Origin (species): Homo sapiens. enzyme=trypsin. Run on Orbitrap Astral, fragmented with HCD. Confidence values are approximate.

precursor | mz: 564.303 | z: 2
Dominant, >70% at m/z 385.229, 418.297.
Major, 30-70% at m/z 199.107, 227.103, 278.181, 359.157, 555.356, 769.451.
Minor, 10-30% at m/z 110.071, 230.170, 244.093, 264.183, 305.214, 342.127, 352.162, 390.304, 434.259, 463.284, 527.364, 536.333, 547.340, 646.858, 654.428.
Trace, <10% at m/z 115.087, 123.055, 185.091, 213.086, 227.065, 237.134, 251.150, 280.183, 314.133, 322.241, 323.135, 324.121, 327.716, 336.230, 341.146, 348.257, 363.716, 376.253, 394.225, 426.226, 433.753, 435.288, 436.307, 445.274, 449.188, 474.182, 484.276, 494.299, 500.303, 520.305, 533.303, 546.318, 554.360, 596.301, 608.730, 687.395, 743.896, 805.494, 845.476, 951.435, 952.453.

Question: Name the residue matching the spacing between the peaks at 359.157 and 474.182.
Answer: A difference of 115.025 is observed; it matches aspartate (D), residue mass 115.027.

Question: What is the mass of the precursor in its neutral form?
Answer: 1126.591 Da, where the mass equals 2 times (m/z − 1.00728).

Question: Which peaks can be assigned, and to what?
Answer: y(3) at 359.157; y(4) at 474.182; b(1) at 418.297; b(2) at 555.356; b(3) at 654.428; b(4) at 769.451; b(4)^2 at 385.229; b(5)^2 at 433.753; y(2)-H2O at 244.093; y(3)-H2O at 341.146; y(3)-NH3 at 342.127; a(1) at 390.304; a(2) at 527.364; int DP-CO at 185.091; int PE-CO at 199.107; int DP at 213.086; int PE at 227.103; int HV at 237.134; int HVD at 352.162; Imm-H at 110.071; intact tag at 305.214

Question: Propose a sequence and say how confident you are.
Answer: (tmtpro)-LHVDPEN (0.95)

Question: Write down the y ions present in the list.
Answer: y3 and y4.

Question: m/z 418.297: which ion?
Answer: Identity of m/z 418.297: b(1) - the first residue (L), charge 1+.

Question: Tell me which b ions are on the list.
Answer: b1, b2, b3, b4 and b5.

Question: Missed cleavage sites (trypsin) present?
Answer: No site was missed.